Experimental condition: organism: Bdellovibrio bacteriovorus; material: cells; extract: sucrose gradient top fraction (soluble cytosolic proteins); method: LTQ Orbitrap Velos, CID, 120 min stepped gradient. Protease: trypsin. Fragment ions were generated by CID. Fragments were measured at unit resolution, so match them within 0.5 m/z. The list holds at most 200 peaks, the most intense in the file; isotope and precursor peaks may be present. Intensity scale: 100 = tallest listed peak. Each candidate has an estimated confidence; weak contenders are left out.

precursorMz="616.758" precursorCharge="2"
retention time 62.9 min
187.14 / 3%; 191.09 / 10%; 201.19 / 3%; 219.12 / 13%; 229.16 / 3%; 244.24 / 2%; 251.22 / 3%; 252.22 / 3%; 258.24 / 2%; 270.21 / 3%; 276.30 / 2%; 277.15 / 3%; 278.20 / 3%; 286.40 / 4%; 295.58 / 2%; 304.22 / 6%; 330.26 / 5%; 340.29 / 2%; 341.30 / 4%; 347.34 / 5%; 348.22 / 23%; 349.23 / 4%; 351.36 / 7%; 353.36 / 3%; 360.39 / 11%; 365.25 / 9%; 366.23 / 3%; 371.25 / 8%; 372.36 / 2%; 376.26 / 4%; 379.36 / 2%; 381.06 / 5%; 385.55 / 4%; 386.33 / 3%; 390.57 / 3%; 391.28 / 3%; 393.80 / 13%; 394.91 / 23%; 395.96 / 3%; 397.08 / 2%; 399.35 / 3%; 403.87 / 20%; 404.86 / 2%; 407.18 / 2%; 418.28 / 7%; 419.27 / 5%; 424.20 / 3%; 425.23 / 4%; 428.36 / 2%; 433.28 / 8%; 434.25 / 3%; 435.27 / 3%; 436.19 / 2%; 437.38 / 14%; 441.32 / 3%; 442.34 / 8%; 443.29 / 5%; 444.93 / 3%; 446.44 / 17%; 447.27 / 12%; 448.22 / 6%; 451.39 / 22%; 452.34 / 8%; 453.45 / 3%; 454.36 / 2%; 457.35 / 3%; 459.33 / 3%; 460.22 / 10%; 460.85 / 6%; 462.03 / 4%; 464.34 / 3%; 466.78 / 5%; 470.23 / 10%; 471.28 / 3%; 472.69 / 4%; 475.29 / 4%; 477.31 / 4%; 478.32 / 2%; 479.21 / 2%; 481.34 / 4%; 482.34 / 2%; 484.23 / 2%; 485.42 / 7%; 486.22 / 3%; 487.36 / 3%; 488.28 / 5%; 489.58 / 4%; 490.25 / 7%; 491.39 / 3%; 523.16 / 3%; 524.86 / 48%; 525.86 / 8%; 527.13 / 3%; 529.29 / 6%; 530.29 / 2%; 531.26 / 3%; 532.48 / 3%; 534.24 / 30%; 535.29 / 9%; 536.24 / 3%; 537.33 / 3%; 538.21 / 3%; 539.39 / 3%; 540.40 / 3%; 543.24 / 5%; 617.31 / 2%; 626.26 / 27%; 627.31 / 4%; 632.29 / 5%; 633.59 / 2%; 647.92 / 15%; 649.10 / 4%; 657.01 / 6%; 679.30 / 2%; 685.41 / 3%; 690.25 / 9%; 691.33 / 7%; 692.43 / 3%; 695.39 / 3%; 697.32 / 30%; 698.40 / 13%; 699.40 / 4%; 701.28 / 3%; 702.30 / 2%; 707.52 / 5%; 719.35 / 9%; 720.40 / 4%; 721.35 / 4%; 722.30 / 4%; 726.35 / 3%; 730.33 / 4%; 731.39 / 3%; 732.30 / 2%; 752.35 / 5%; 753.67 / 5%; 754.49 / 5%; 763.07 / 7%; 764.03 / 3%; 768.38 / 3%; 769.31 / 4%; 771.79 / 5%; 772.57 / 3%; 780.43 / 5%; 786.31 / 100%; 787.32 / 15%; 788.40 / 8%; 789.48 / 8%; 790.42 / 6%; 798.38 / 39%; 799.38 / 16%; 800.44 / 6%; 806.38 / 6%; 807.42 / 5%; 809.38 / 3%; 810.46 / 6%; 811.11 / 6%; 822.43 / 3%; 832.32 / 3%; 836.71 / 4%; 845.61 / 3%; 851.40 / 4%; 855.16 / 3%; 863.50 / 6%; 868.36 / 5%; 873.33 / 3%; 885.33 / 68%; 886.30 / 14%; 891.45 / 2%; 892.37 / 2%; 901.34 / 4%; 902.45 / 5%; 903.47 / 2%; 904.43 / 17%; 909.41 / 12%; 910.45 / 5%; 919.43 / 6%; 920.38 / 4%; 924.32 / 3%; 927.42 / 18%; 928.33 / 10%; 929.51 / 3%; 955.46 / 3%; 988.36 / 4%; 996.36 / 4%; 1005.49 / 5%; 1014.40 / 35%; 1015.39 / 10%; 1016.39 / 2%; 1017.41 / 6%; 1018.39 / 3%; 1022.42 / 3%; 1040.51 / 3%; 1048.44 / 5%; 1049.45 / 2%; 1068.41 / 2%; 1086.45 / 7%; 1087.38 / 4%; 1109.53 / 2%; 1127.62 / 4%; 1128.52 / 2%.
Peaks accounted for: 365.25 y3; 626.26 y5; 786.31 y6; 393.80 y6^2; 885.33 y7; 1014.40 y8; 219.12 b2; 348.22 b3; 447.27 b4; 721.35 b6; 955.46 b8; 1086.45 b9; 1068.41 b9-H2O; 191.09 a2; 927.42 a8; 627.31 y5+i; 787.32 y6+i; 886.30 y7+i; 1015.39 y8+i; 1087.38 b9+i
Assignment: AFEVC[Carbamidomethyl]NM[Oxidation]SMK (confidence 80%) or AFEVC[Carbamidomethyl]NMSM[Oxidation]K (confidence 15%)
The site of the modification is ambiguous.
From protein: Glutamate dehydrogenase (B9G79_14870, A0A1Z3NB90)
Observed mass: 1231.501 Da